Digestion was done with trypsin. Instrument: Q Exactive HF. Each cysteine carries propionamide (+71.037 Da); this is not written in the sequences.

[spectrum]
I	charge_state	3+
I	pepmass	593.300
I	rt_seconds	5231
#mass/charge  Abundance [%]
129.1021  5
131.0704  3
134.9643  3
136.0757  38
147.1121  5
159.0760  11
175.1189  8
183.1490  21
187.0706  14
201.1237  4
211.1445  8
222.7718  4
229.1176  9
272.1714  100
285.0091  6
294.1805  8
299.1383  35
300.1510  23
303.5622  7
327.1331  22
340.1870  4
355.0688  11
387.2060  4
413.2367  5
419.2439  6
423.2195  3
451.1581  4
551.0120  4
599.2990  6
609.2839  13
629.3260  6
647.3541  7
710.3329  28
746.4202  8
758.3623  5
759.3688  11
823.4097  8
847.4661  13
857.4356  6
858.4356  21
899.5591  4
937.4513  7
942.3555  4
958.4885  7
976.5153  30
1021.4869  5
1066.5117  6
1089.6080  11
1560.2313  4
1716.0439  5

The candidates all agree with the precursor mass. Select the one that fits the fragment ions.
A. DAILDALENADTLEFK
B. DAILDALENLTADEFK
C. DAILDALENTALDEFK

The answer is DAILDALENLTADEFK, option B.

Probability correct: 99%
Annotation: 147.1121 y(1)+, 294.1805 y(2)+, 423.2195 y(3)+, 609.2839 y(5)+, 710.3329 y(6)+, 823.4097 y(7)+, 937.4513 y(8)+, 1066.5117 y(9)+, 187.0706 b(2)+, 300.1510 b(3)+, 413.2367 b(4)+, 599.2990 b(6)+, 129.1021 y(1)-H2O+, 159.0760 a(2)+